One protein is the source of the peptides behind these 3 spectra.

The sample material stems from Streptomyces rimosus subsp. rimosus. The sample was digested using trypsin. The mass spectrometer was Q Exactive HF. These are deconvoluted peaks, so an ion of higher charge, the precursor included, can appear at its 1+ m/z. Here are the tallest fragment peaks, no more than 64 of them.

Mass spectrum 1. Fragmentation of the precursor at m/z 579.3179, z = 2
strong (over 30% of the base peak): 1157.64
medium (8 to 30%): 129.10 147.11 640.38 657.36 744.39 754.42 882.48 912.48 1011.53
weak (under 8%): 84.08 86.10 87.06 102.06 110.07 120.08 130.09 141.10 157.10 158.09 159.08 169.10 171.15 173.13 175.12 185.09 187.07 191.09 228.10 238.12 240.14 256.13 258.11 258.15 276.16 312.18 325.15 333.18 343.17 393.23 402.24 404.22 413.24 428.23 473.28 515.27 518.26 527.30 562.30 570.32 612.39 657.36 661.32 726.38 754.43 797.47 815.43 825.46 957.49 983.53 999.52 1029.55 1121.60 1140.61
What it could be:
* RAAEVLNAGEK (very strong, 99%)
Assignments: 84.08 = imm K-NH3 | 86.10 = imm L/I | 87.06 = imm N | 102.06 = imm E | 129.10 = y1-H2O | 130.09 = y1-NH3 | 147.11 = y1 | 258.11 = internal AGE | 258.15 = y2-H2O | 276.16 = y2 | 312.18 = b6-NH3²⁺ | 333.18 = y3 | 404.22 = y4 | 413.24 = b8²⁺ | 428.23 = b4 | 518.26 = y5 | 527.30 = b5 | 570.32 = precursor-H2O²⁺ | 612.39 = a6 | 640.38 = b6 | 754.42 = b7 | 797.47 = a8 | 825.46 = b8 | 882.48 = b9 | 912.48 = y9-H2O | 983.53 = a10 | 1011.53 = b10 | 1157.64 = precursor

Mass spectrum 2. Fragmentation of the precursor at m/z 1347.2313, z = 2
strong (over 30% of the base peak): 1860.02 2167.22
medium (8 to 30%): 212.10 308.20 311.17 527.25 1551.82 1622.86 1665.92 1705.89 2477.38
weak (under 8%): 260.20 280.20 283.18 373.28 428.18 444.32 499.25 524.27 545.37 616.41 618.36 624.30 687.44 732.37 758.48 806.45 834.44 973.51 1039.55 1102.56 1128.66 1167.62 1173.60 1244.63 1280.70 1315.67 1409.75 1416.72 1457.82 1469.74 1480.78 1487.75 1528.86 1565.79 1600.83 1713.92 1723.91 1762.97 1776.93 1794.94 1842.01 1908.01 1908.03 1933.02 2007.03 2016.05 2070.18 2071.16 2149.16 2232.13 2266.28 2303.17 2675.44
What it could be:
* TDPNVPPIPPHATLDQIEAAATAILK (very strong, 99%)
Assignments: 212.10 = internal PN | 260.20 = y2 | 308.20 = internal PPI | 311.17 = internal PNV | 373.28 = y3 | 428.18 = b4 | 444.32 = y4 | 499.25 = a5 | 527.25 = b5 | 545.37 = y5 | 616.41 = y6 | 618.36 = internal PNVPPI | 624.30 = b6 | 687.44 = y7 | 758.48 = y8 | 806.45 = a8 | 834.44 = b8 | 1128.66 = y11 | 1457.82 = y14 | 1528.86 = y15 | 1565.79 = b15 | 1665.92 = y16 | 1762.97 = y17 | 1842.01 = y18-H2O | 1860.02 = y18 | 2007.03 = b19 | 2070.18 = y20 | 2167.22 = y21 | 2232.13 = b22-H2O | 2266.28 = y22 | 2303.17 = b23-H2O | 2477.38 = y24

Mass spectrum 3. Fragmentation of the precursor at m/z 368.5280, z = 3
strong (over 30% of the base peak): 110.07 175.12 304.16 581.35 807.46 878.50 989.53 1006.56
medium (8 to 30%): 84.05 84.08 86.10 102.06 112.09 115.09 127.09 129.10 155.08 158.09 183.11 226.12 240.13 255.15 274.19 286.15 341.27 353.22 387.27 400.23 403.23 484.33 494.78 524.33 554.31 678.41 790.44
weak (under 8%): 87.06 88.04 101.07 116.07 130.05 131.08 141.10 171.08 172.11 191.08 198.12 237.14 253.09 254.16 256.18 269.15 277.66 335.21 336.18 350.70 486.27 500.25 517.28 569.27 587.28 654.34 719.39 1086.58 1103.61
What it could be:
* EKIESNVER (very strong, 99%)
Assignments: 84.05 = imm E-H2O | 84.08 = imm K-NH3 | 86.10 = imm L/I | 87.06 = imm N | 102.06 = a1 | 112.09 = imm R-NH3 | 158.09 = y1-NH3 | 175.12 = y1 | 240.13 = b2-H2O | 286.15 = y2-H2O | 304.16 = y2 | 353.22 = b3-H2O | 403.23 = y3 | 500.25 = y4-NH3 | 517.28 = y4 | 587.28 = y5-NH3

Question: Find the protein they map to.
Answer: Thiamine pyrophosphate-containing protein YdaP (ydaP, A0ABY3YWH3).

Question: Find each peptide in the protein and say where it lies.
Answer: RAAEVLNAGEK (200-210), EKIESNVER (342-350), TDPNVPPIPPHATLDQIEAAATAILK (545-570).

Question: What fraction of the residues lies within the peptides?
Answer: Coverage: 46 of 601 residues, 8%.